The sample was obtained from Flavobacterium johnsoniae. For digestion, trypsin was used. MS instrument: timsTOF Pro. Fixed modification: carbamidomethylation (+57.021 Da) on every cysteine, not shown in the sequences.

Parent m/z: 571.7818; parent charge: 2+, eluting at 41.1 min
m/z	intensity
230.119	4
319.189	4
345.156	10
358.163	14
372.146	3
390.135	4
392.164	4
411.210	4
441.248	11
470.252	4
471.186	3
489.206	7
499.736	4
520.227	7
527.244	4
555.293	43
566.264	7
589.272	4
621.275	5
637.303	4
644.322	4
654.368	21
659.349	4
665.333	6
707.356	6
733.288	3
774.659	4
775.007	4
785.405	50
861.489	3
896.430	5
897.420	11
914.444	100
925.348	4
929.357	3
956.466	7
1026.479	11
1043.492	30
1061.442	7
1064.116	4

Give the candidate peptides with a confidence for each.
VEEMVNFFK
Estimated probability: 0.99

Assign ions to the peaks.
y7+ (914.44), y6+ (785.41), y4+ (555.29), y8+ (1043.49), y5+ (654.37), b3+ (358.16), y7-NH3+ (897.42), y8-NH3+ (1026.48), y3+ (441.25), b4+ (489.21), y7-H2O+ (896.43), EEM internal (390.14), b4-H2O+ (471.19)

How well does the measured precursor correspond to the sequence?
Calculated m/z 571.7812 implies an error of +1.1 ppm.

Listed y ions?
y3, y4, y5, y6, y7 and y8.

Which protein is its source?
Ca-activated chloride channel family protein (SAMN05444388_102617, A0A1M5JNH1), residues 291 to 299; the same sequence is also encoded elsewhere (other genes: 1).

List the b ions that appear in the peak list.
b3 and b4.